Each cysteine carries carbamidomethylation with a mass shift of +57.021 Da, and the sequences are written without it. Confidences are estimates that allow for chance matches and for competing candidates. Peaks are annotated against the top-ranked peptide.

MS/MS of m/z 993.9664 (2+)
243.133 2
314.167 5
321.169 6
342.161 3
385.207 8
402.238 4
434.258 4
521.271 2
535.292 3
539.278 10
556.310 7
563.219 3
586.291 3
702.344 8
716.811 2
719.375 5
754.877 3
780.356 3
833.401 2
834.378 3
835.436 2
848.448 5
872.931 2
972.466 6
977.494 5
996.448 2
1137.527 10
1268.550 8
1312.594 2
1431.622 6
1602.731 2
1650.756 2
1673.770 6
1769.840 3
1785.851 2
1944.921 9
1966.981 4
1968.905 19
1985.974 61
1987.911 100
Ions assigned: 434.258 = y4+ | 848.448 = y8+ | 977.494 = y9+ | 1137.527 = y10+ | 1268.550 = y11+ | 1431.622 = y12+ | 1602.731 = y13+ | 1673.770 = y14+ | 314.167 = b3+ | 385.207 = b4+ | 556.310 = b5+ | 719.375 = b6+ | 1769.840 = y15-NH3+ | 539.278 = b5-NH3+ | 702.344 = b6-NH3+ | 833.401 = b7-NH3+
Peptide matches:
1. AELAK(+43.01)YMCENQATISSK | 90%
Chemical formula: C82H135N23O30S2
Calculated monoisotopic mass: 1985.9187 Da
Precursor mass error: -0.2 ppm
Cleavages seen: 8 of 16
Precursor neutral mass: 1985.918 Da
Residues the ladder does not order: A1-L3, N10-T13, I14-K17

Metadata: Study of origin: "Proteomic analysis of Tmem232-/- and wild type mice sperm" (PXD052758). Source species: Mus musculus. Sample details: material: sperm from caudal epididymis; time: 8 weeks old; multiplexed genotypes: Tmem232 knockout and wild type. Digestion was done with trypsin. Spectra were acquired on timsTOF Pro. Charge deconvolution was applied to those fragments whose charge was readable.